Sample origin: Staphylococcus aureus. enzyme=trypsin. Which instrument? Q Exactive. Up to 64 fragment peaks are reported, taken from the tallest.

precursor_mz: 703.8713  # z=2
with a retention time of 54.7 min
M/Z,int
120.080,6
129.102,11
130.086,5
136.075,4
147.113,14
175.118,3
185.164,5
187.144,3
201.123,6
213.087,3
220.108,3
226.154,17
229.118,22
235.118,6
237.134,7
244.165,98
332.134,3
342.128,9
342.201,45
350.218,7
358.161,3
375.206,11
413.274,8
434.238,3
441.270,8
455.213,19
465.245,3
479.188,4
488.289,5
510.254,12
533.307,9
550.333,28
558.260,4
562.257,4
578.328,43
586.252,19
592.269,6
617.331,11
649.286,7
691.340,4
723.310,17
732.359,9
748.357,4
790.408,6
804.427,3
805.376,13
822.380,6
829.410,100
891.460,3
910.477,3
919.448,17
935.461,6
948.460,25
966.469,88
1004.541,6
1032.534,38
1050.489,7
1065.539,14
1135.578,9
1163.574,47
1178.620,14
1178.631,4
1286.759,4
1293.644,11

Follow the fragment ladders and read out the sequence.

Neutral mass 1405.728 Da (precursor m/z 703.8713, 2+).

Here is the y series, read from the C-terminus and starting from water plus a proton (19.018):
y1 147.113: +128.095 = K
y2 244.165: +97.052 = P
y3 375.206: +131.041 = M
y4 488.289: +113.083 = L/I
y5 617.331: +129.042 = E
y6 732.359: +115.028 = D
y7 829.410: +97.051 = P
y8 966.469: +137.059 = H
y9 1065.539: +99.070 = V
y10 1178.620: +113.081 = L/I
y11 1293.644: +115.024 = D
Last y ion to MH+: 113.09 = L/I

From a start of one proton (1.007), the b ions read from the N-terminal end:
b2 229.118: +228.111 = a mass that would fit D + L/I, or E + V, or M + P
b3 342.201: +113.083 = L/I
b4 441.270: +99.069 = V
b5 578.328: +137.058 = H
b7 790.408: +212.080 = a mass that would fit D + P
b8 919.448: +129.040 = E
b9 1032.534: +113.086 = L/I
b10 1163.574: +131.040 = M
How far from the last b ion to MH+ minus water? 225.15 = a mass that would fit K + P

The peptide that matches is IDLVHPDELMPK, with a calculated mass of 1405.728 Da. The masses do not tell L from I, so that choice is not read from the ladders.

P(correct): 99%
Matched peaks: y1-H2O = 129.102 | y1-NH3 = 130.086 | y1 = 147.113 | a2 = 201.123 | int(PD) = 213.087 | y2-H2O = 226.154 | b2 = 229.118 | int(HP) = 235.118 | int(VH) = 237.134 | y2 = 244.165 | int(PDE) = 342.128 | b3 = 342.201 | int(LVH) = 350.218 | int(DEL) = 358.161 | y3 = 375.206 | a4 = 413.274 | b4 = 441.270 | int(PDEL) = 455.213 | int(DLVH) = 465.245 | int(HPDE) = 479.188 | y4 = 488.289 | a5 = 550.333 | b5 = 578.328 | int(PDELM) = 586.252 | y5 = 617.331 | y6 = 732.359 | b7 = 790.408 | y7 = 829.410 | a8 = 891.460 | b8 = 919.448 | y8-H2O = 948.460 | y8 = 966.469 | a9 = 1004.541 | b9 = 1032.534 | y9 = 1065.539 | a10 = 1135.578 | b10 = 1163.574 | y10 = 1178.620 | y11 = 1293.644